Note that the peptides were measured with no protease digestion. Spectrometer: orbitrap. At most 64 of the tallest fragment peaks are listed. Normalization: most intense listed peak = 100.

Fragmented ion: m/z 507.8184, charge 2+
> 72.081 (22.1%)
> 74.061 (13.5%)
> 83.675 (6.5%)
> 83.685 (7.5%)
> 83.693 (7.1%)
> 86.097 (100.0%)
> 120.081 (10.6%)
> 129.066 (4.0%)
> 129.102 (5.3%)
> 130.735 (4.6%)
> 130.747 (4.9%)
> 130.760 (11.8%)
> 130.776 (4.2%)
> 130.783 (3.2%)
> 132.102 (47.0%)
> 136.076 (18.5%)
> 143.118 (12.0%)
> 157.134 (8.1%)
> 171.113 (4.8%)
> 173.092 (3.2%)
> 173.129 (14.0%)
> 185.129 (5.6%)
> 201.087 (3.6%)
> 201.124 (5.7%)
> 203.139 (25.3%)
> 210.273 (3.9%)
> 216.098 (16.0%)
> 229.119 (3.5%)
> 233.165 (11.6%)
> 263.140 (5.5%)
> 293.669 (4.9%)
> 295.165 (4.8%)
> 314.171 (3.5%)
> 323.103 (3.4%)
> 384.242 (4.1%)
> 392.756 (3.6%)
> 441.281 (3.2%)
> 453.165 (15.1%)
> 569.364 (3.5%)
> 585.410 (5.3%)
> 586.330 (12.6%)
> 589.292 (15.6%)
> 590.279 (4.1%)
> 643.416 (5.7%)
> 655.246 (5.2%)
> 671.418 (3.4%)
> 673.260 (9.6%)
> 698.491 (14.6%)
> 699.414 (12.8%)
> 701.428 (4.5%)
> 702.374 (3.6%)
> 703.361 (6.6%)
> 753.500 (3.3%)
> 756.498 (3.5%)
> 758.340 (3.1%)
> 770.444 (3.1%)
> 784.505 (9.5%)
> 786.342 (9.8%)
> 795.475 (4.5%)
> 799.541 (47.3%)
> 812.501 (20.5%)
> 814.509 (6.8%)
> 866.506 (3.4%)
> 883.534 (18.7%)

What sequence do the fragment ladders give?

Precursor neutral mass is 1013.622 Da (m/z 507.8184, charge state 2+).

y ladder, starting at 19.018 for water plus a proton, read from the C-terminus:
y1 132.102: +113.084 = L/I
y2 203.139: +71.037 = A
y? 585.410: +382.271 = an open gap
y? 698.491: +113.081 = L/I
y? 799.541: +101.050 = T
Taking the last y ion from MH+ leaves 215.09 = possibly N + T, or Q + S

b ladder, read from the N-terminal end, beginning with a proton (1.007):
b2 216.098: +215.091 = possibly N + T, or Q + S
b? 586.330: +370.232 = an open gap
b? 699.414: +113.084 = L/I
b? 812.501: +113.087 = L/I
b? 883.534: +71.033 = A
What is left from the last b ion to MH+ less water: 113.08 = L/I

Across the two ladders, b 586.330 to the complement of y 585.410: 156.10 = R

These singly charged ions give only part of the sequence: <215.091>TLRLLAL. Mass does not tell L from I, so L stands for either.

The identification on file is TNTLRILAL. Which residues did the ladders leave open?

215.091 = TN (calculated 215.091)
Calculated mass 1013.623 Da; observed 1013.622 Da.

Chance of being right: 0.99
Ions assigned:
a1	74.061
immonium L/I	86.097
y1	132.102
y2-H2O	185.129
y2	203.139
b2	216.098
b5²⁺	293.669
y5	585.410
b5	586.330
a6	671.418
y6	698.491
b6	699.414
a7	784.505
b7-NH3	795.475
y7	799.541
b7	812.501
b8-NH3	866.506
b8	883.534